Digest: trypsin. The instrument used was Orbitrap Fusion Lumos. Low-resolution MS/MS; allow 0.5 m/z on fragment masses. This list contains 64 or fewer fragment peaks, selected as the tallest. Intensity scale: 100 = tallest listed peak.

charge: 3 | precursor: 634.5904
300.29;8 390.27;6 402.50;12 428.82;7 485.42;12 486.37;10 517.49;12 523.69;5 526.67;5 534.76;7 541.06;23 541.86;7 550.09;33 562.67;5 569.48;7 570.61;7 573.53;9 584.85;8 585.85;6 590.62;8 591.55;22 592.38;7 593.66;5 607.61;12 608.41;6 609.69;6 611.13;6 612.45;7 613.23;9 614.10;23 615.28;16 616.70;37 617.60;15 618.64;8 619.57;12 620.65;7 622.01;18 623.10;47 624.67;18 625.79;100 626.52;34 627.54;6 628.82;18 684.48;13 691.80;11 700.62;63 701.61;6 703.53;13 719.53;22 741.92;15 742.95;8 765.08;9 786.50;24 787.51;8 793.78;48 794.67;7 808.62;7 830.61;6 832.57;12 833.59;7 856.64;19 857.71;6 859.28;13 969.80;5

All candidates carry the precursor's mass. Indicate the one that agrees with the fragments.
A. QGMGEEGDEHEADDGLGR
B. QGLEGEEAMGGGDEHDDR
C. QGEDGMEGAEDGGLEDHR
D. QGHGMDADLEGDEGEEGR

Pick A, QGMGEEGDEHEADDGLGR. How many b and y ions match? 12 for A, 6 for B, 4 for C and 3 for D.

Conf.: very high
Marked peaks: 485.42 -> y9^2+; 517.49 -> y5; 550.09 -> y10^2+; 607.61 -> y11^2+; 628.82 -> prec-18^3+; 684.48 -> b13-18^2+; 700.62 -> y13^2+; 703.53 -> y7; 741.92 -> b14-18^2+; 765.08 -> y14^2+; 793.78 -> y15^2+; 832.57 -> y8; 833.59 -> y8 isotope; 859.28 -> y16^2+